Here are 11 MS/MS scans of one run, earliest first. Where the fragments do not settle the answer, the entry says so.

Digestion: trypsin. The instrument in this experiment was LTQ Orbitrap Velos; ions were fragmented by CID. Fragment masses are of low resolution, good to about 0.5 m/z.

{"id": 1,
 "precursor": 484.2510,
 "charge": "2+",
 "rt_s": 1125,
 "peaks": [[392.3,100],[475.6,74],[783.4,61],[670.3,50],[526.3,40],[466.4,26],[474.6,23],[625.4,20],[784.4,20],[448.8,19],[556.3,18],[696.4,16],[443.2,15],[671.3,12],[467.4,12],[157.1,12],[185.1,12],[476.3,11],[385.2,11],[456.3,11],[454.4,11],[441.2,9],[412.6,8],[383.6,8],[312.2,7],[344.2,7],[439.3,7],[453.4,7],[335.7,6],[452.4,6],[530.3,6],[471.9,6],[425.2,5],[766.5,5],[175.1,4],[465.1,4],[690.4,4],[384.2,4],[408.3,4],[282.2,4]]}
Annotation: 175.1: y1 +R; 312.2: y2 +H; 441.2: y3 +E; 556.3: y4 +D; 670.3: y5 +N; 335.7: y5^2; 783.4: y6 +L; 392.3: y6^2; 448.8: y7^2 +I; 185.1: b2 +AI; 766.5: y6-NH3; 157.1: a2 or y1-H2O; 475.6: precursor-H2O^2; 671.3: y5 iso1; 784.4: y6 iso1
Candidates:
  AILNDEHR (near certain, 98%)
Theoretical neutral mass: 966.4883 Da | Precursor mass error: -0.9 ppm | Matched intensity: 60% | Bonds covered: 7 of 7 | Residues whose order the peaks leave open: none

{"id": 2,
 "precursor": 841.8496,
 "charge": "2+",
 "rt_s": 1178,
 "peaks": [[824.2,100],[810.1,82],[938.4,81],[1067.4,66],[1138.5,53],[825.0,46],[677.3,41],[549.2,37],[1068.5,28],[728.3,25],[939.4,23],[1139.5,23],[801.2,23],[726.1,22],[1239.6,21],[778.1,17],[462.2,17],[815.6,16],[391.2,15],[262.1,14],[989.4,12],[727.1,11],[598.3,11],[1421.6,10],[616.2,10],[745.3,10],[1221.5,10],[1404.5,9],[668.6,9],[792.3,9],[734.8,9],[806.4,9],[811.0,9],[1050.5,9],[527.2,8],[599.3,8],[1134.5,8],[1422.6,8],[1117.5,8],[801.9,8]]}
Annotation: none made
Candidates: not identified

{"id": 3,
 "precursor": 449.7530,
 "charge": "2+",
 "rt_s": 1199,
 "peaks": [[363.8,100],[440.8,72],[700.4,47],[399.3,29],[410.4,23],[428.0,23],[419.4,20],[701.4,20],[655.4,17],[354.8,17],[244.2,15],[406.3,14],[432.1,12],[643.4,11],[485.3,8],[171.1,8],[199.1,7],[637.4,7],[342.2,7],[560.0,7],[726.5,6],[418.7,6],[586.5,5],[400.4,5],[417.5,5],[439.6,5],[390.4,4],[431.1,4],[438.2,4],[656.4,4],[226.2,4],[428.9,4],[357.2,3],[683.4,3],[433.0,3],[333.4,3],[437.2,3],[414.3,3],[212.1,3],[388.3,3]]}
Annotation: 244.2: y2 +PK; 485.3: y4 +QI; 414.3: b4; 655.4: b6 +QI; 637.4: b6-H2O; 440.8: precursor-H2O^2
Candidates:
  ELNGQIPK (toss-up, 50%)
  PKTSPGSPK (long shot, 10%)

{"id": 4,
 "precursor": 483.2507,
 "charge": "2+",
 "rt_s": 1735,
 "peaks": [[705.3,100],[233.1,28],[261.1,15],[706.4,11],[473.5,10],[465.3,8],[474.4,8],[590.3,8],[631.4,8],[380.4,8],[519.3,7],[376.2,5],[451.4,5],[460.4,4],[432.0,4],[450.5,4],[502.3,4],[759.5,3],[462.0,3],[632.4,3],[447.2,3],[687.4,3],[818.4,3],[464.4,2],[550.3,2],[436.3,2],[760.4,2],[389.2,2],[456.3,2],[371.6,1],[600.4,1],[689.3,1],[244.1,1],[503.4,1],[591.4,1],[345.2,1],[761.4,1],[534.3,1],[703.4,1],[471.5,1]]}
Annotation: 345.2: y3 +TPK; 519.3: y5 +SS; 590.3: y6 +A; 705.3: y7 +D; 818.4: y8 +I; 261.1: b2 +FI; 376.2: b3 +D; 447.2: b4 +A; 502.3: y5-NH3; 687.4: y7-H2O; 233.1: a2; 503.4: y5-NH3 iso1; 591.4: y6 iso1; 706.4: y7 iso1
Candidates:
  FIDASSTPK (near certain, 99%)
Theoretical neutral mass: 964.4866 Da | Precursor mass error: +0.3 ppm | Matched intensity: 68% | Bonds covered: 5 of 8 | Residues whose order the peaks leave open: T7-K9

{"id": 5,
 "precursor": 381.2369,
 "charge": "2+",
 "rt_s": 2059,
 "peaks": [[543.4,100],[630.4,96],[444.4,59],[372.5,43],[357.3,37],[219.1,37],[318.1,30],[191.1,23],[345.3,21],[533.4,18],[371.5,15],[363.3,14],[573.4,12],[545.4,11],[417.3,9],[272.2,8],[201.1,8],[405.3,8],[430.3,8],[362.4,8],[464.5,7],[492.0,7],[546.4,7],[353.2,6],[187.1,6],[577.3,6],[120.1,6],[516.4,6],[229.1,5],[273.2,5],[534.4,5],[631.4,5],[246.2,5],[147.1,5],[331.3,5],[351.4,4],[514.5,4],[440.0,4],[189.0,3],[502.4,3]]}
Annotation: 246.2: y2 +AR; 345.3: y3 +V; 444.4: y4 +V; 543.4: y5 +V; 272.2: y5^2; 219.1: b2 +FA; 318.1: b3 +V; 417.3: b4 +V; 516.4: b5 +V; 229.1: y2-NH3; 201.1: b2-H2O; 191.1: a2; 372.5: precursor-H2O^2
Candidates:
  FAVVVAR (toss-up, 60%)

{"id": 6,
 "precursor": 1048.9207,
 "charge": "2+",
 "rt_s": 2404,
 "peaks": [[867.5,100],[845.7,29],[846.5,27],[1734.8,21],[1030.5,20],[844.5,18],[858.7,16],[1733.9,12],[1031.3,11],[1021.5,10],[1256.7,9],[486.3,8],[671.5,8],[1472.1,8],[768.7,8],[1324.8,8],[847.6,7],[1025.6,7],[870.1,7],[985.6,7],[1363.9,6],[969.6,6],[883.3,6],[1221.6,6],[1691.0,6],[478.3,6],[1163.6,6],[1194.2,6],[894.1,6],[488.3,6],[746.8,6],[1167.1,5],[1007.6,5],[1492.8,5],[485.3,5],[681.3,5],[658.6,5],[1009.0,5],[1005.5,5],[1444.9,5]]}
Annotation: none made
Candidates: unassigned

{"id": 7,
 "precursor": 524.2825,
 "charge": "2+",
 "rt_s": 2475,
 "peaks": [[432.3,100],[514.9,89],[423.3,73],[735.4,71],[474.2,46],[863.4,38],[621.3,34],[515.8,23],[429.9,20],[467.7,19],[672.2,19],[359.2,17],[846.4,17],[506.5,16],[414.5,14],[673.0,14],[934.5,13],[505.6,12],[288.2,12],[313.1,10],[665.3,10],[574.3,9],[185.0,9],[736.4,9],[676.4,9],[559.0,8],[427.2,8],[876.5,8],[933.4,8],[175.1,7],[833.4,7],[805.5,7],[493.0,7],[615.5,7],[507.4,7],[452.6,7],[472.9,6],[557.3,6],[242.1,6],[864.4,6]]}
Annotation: 175.1: y1 +R; 288.2: y2 +L; 359.2: y3 +A; 474.2: y4 +D; 621.3: y5 +F; 735.4: y6 +N; 863.4: y7 +Q; 432.3: y7^2; 934.5: y8 +A; 467.7: y8^2; 185.0: b2 +LA; 313.1: b3 +Q; 427.2: b4 +N; 574.3: b5 +F; 846.4: y7-NH3; 423.3: y7-H2O^2; 557.3: b5-NH3; 672.2: b6-NH3; 514.9: precursor-H2O^2; 736.4: y6 iso1; 864.4: y7 iso1
Candidates:
  LAQNFDALR (near certain, 99%)
Theoretical neutral mass: 1046.5509 Da | Precursor mass error: -0.4 ppm | Matched intensity: 76% | Bonds covered: 8 of 8 | Residues whose order the peaks leave open: none

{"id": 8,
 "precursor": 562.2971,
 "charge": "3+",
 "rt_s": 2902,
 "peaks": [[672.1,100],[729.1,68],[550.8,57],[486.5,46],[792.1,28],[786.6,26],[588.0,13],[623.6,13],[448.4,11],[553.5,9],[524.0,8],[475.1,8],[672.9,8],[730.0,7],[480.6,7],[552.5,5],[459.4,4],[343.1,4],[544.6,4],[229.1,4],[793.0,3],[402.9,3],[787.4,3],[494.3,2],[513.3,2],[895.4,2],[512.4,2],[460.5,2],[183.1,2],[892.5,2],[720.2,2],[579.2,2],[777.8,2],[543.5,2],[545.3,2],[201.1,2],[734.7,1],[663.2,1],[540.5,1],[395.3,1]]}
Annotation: none made
Candidates: not identified

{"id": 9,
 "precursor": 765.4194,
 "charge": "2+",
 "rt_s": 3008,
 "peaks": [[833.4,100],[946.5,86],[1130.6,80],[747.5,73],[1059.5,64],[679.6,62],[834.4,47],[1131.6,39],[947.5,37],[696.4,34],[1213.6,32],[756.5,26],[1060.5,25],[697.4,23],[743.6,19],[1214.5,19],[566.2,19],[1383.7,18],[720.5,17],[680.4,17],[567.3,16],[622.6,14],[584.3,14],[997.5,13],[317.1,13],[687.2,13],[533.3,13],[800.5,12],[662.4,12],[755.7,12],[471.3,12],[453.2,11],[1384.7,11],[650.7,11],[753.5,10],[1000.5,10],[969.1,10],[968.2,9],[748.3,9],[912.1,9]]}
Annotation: 317.1: y3 +GIK; 533.3: y5 +TD; 696.4: y6 +Y; 833.4: y7 +H; 946.5: y8 +L; 1059.5: y9 +L; 1130.6: y10 +A; 622.6: y11^2 +I; 679.6: y12^2 +N; 471.3: b5; 584.3: b6 +L; 997.5: b9 +LHY; 1213.6: b11 +TD; 1383.7: b13 +GI; 453.2: b5-H2O; 566.2: b6-H2O or y10^2; 756.5: precursor-H2O^2; 947.5: y8 iso1; 1060.5: y9 iso1; 1131.6: y10 iso1; 1214.5: b11 iso1; 1384.7: b13 iso1
Candidates:
  TANIALLHYTDGIK (near certain, 99%)
Theoretical neutral mass: 1528.8249 Da | Precursor mass error: -0.5 ppm | Matched intensity: 69% | Bonds covered: 10 of 13 | Residues whose order the peaks leave open: T1-A2, T10-D11, G12-I13

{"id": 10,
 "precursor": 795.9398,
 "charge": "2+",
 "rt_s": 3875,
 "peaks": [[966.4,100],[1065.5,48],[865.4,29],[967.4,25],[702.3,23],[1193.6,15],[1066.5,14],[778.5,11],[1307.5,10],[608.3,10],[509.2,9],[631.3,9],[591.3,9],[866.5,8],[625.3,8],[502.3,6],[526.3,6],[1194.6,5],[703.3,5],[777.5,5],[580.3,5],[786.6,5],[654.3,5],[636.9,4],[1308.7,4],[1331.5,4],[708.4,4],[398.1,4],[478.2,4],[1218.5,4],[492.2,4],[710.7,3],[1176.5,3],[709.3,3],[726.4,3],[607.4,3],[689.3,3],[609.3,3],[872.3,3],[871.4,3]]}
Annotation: 502.3: y4; 631.3: y5 +E; 702.3: y6 +A; 865.4: y7 +Y; 966.4: y8 +T; 1065.5: y9 +V; 1193.6: y10 +Q; 1307.5: y11 +N; 654.3: y11^2; 398.1: b4; 526.3: b5 +Q; 625.3: b6 +V; 726.4: b7 +T; 1218.5: b11; 1331.5: b12 +I; 1176.5: y10-NH3; 509.2: b5-NH3; 607.4: b6-H2O; 608.3: b6-NH3; 708.4: b7-H2O; 871.4: b8-H2O; 872.3: b8-NH3; 609.3: b6-NH3 iso1; 703.3: y6 iso1; 866.5: y7 iso1; 967.4: y8 iso1; 1066.5: y9 iso1; 1194.6: y10 iso1; 1308.7: y11 iso1
Candidates:
  LGLNQVTYAEEILK (near certain, 99%)
Theoretical neutral mass: 1589.8665 Da | Precursor mass error: -0.9 ppm | Matched intensity: 87% | Bonds covered: 10 of 13 | Residues whose order the peaks leave open: L1-L3, L13-K14

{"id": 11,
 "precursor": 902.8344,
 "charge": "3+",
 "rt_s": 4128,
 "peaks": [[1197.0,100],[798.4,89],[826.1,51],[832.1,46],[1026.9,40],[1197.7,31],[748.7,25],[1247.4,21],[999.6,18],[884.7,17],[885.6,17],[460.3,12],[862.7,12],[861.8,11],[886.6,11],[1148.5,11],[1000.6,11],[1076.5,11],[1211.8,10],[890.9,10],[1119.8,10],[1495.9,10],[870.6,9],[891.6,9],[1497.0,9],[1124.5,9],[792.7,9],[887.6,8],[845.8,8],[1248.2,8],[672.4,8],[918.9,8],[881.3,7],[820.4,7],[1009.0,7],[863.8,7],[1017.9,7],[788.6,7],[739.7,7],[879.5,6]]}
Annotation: 460.3: y4; 672.4: y6 +LV; 886.6: y8 +TI; 999.6: y9 +L; 1495.9: y14; 748.7: y14^2; 861.8: y16^2 +KV; 918.9: y17^2 +I; 1026.9: y19^2 +SE; 1076.5: y20^2 +V; 1119.8: y21^2 +S; 1148.5: y22^2 +G; 1197.0: y23^2 +P; 1247.4: y24^2 +T; 832.1: y24^3; 1124.5: b22^2; 1009.0: b20-H2O^2; 798.4: y15^2 or y23^3; 1000.6: y9 iso1; 1497.0: y14 iso1
Candidates:
  VNTPGSVSEIKVPENGVLTILVSPEK (near certain, 99%)
Theoretical neutral mass: 2705.4851 Da | Precursor mass error: -1.4 ppm | Matched intensity: 65% | Bonds covered: 13 of 25 | Residues whose order the peaks leave open: V1-N2, S8-E9, K11-V12, P13-V17, T19-I20, L21-V22, S23-K26